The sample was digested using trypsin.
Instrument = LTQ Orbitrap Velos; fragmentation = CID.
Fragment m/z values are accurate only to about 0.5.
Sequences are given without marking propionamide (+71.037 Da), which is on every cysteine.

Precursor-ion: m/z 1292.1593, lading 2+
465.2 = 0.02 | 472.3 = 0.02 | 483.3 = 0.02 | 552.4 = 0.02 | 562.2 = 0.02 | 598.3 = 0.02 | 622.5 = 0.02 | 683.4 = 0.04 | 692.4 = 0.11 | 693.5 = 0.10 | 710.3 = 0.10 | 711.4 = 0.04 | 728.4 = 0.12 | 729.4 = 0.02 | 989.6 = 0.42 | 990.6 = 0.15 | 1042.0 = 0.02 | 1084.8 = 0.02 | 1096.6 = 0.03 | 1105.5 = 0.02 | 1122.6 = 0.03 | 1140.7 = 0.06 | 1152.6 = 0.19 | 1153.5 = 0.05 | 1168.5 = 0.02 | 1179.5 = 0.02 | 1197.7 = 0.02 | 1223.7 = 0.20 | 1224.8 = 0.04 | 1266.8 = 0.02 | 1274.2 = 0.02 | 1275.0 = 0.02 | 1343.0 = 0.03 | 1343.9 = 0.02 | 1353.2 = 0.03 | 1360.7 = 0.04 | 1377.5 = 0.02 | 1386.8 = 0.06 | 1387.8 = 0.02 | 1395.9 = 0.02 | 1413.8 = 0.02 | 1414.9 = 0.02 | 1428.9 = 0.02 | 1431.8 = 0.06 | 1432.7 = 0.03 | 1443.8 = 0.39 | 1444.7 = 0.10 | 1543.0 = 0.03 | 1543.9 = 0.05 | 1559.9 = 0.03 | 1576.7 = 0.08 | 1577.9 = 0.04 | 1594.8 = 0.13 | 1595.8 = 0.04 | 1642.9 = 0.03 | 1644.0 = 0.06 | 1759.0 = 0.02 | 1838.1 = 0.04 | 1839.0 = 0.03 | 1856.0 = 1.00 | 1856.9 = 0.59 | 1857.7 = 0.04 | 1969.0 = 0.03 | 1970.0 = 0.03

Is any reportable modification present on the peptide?
No.

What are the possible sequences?
- AGATTVNIPDTVGYAYPAEYGALIR - 99%

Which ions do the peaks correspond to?
1856.0 y17, 1856.9 y17 13C, 989.6 y9, 1443.8 y13, 1223.7 y11, 1152.6 y10, 990.6 y9 13C, 1594.8 b16, 728.4 b8, 692.4 y6, 1444.7 y13 13C, 710.3 b8-18, 1576.7 b16-18, 1644.0 y15, 1386.8 y12, 1431.8 b15, 1140.7 b12, 1153.5 y10 13C, 1224.8 y11 13C, 1360.7 b14, 1595.8 b16 13C, 1838.1 y17-18, 1970.0 y18 13C, 1543.0 y14, 1432.7 b15 13C, 1122.6 b12-18, 1969.0 y18, 598.3 b7-17, 1387.8 y12 13C, 1042.0 y19^2+, 1197.7 b13, 1413.8 b15-18, 472.3 y4, 729.4 b8 13C, 1414.9 b15-18 13C, 483.3 b6-18

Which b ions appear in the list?
b8, b12, b13, b14, b15 and b16.

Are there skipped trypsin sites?
None were missed.